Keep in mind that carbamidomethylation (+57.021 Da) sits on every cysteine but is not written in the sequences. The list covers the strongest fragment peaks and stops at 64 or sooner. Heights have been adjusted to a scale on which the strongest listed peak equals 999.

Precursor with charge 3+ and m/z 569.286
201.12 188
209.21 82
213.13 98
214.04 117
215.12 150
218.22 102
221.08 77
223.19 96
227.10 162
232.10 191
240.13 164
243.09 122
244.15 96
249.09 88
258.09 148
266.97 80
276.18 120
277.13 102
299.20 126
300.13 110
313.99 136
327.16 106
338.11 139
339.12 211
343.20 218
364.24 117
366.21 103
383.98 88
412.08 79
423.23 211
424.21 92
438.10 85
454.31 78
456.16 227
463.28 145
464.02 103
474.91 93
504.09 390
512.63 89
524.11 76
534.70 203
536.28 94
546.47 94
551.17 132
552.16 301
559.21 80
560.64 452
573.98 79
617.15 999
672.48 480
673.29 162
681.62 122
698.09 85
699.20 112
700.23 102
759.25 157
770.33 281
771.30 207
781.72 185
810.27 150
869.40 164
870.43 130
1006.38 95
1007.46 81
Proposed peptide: SGSLEPEHVAYIFEK (prob. 99%)
PTMs: none
Elemental formula: C78H116N18O25
Monoisotopic mass: 1704.8359 Da
Intensity explained: 42%
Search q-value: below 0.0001
Source protein: Uncharacterized ATPase YjoB (yjoB, O34703)
Position in protein: 66-80
Species: Bacillus subtilis
Observed mass: 1704.836 Da
Ion assignments: [(214.04, "b3-H2O"), (232.10, "b3"), (258.09, "y2-H2O"), (276.18, "y2"), (327.16, "b4-H2O"), (423.23, "y3"), (456.16, "b5-H2O"), (504.09, "y8++ or b10++"), (536.28, "y4"), (559.21, "y9-H2O++"), (617.15, "y10++"), (672.48, "y11-H2O++"), (681.62, "y11++"), (699.20, "y5"), (770.33, "y6"), (781.72, "y13++"), (810.27, "y14++"), (869.40, "y7"), (1006.38, "y8")]

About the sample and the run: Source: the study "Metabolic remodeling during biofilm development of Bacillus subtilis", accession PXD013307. The sample was taken from Bacillus subtilis subsp. subtilis NCIB 3610 = ATCC 6051 = DSM 10. Sample conditions: strain: NCIB 3610; material: pellicle biofilm cells; time: 32 h. Proteolysis: trypsin. Which fragmentation method? HCD. Fragment tolerance: 0.5 m/z.